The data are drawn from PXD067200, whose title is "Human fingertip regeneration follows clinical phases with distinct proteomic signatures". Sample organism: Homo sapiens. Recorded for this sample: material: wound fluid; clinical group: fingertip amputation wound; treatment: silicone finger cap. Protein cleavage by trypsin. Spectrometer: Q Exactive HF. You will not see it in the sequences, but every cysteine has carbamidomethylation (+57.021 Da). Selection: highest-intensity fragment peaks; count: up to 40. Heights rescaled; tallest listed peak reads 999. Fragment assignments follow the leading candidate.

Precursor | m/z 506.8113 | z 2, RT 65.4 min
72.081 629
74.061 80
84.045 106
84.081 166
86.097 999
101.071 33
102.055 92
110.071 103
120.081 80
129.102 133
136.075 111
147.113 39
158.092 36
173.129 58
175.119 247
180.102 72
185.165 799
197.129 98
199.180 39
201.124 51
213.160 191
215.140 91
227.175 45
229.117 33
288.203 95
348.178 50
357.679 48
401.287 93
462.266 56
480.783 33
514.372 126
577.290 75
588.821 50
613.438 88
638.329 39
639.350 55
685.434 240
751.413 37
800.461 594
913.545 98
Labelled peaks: {"72.081": "imm V", "86.097": "imm L/I", "158.092": "y1-NH3", "175.119": "y1", "185.165": "a2", "199.180": "int(LI-CO)", "201.124": "int(LD-CO)", "213.160": "b2", "227.175": "int(LI)", "229.117": "int(LD)", "288.203": "y2", "401.287": "y3", "514.372": "y4", "685.434": "y6", "800.461": "y7", "913.545": "y8"}
Candidate peptides:
* VLDGNLIIR: 0.99
Chemical formula: C45H81N13O13
Precursor error: +0.4 ppm
Matched intensity: 71%
Backbone bonds with an ion: 7 of 8
From protein: Inter-alpha-trypsin inhibitor heavy chain H4 (ITIH4, Q14624)
Neutral mass: 1011.608 Da
Termini: one end was not made by the enzyme
Order not fixed by the main ion series: G4-N5